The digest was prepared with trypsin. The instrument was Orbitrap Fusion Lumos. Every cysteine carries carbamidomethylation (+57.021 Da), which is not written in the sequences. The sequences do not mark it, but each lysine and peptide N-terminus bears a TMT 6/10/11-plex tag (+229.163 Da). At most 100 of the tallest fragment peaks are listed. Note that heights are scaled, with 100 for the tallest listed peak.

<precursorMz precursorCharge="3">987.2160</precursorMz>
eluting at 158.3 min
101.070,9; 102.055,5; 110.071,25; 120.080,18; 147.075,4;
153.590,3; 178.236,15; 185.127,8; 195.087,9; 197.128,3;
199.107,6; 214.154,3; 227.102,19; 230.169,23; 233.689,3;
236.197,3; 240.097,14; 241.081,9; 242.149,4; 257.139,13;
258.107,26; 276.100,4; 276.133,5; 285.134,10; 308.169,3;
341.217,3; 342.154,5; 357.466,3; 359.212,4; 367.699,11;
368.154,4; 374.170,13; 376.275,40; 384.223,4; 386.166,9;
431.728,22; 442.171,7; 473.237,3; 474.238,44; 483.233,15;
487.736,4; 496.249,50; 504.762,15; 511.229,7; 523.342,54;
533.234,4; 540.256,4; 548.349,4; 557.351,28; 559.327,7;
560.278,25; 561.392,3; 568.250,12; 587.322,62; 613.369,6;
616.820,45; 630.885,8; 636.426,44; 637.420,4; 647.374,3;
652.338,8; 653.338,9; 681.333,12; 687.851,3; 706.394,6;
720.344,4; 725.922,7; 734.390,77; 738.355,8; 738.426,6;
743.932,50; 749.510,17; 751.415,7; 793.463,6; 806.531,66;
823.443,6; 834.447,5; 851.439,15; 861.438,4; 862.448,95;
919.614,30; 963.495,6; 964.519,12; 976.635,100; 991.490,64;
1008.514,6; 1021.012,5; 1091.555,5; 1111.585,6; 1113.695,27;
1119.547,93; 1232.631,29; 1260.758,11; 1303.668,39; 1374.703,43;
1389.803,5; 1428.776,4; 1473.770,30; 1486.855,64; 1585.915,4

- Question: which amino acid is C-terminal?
  K, lysine.

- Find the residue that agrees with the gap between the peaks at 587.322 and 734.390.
  They sit 147.068 apart, and that matches phenylalanine (F) (residue mass 147.068).

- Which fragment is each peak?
  976.635 y_7
862.448 b_5
1119.547 b_7
734.390 b_4
806.531 y_5
991.490 b_6
1486.855 y_11
587.322 b_3
523.342 y_2
743.932 y_11(2+)
474.238 b_2
636.426 y_3
1374.703 b_10
376.275 y_1
1303.668 b_9
1473.770 b_11
919.614 y_6
1232.631 b_8
557.351 y_8(2+)
1113.695 y_8
258.107 internal-QE
110.071 H immonium
230.169 intact tag
227.102 internal-PE
120.080 F immonium
749.510 y_4
240.097 internal-QE-18
374.170 internal-PEF
257.139 internal-FH-28
568.250 internal-PEFHG
681.333 internal-PEFHGL
1260.758 y_9
285.134 internal-FH
195.087 internal-HG
101.070 Q immonium
386.166 internal-QEQ
185.127 internal-LA
630.885 y_9(2+)
511.229 internal-PEFH
559.327 a_3
963.495 a_6
706.394 a_4
793.463 y_12(2+)
199.107 internal-PE-28
1091.555 a_7
102.055 E immonium
1389.803 y_10
342.154 internal-FHG
276.133 internal-FQ
1021.012 b_16(2+)
368.154 internal-QEQ-18
1585.915 y_12
384.223 internal-QLAA
359.212 b_1
242.149 internal-QL
533.234 internal-FQEQ
308.169 internal-HGL
214.154 internal-QL-28
473.237 internal-VPEF
197.128 internal-VP
341.217 internal-GLGL

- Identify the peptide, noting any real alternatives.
  #1 EDIFQEQLAAVPEFHGLGLLFK (99%)